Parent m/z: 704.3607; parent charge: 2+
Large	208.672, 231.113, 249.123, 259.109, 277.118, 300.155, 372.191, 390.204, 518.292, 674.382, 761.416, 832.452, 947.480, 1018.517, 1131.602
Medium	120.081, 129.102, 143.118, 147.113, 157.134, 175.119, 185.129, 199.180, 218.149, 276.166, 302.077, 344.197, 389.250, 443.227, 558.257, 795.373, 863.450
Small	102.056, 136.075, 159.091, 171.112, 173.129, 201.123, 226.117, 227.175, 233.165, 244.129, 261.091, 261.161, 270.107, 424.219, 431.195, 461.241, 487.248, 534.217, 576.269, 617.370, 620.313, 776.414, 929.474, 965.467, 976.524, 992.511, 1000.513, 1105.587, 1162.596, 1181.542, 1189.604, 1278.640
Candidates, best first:
- EFLADASGVELTR: 99%
Elemental formula: C61H98N16O22 | Monoisotopic mass: 1406.7042 Da | Backbone bonds with an ion: 11 of 12 | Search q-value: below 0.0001 | Observed mass: 1406.707 Da
Peak identities: y1 175.119, y2 276.166, y3 389.250, y4 518.292, y5 617.370, y6 674.382, y7 761.416, y8 832.452, y9 947.480, y10 1018.517, y11 1131.602, b2 277.118, b3 390.204, b4 461.241, b5 576.269, y9-H2O 929.474, y10-H2O 1000.513, b2-H2O 259.109, b3-H2O 372.191, b4-H2O 443.227, b5-H2O 558.257, a1 102.056, a2 249.123, internal-LA-CO 157.134, internal-LA 185.129, internal-SGV-H2O 226.117, internal-FL-CO 233.165, internal-SGV 244.129, internal-FL 261.161, internal-LAD 300.155, imm(F) 120.081

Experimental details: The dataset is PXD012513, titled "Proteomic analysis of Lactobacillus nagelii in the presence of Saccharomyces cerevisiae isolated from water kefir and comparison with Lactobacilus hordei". Cultures TCA-precipitated, acetone washed, urea lysis with glass-bead disruption, DTT reduction, chloroacetamide alkylation, trypsin digestion, C18 desalting; nanoLC C18 120 min gradient on Q Exactive HF, data-dependent HCD, label-free. Recorded for this sample: organism: Liquorilactobacillus hordei; strain: TMW 1.1822; material: whole culture cells; treatment: none (single culture); time: 10 hour; medium: water kefir medium. Proteins were proteolysed with trypsin. Precursors were fragmented using HCD; instrument: Q Exactive HF.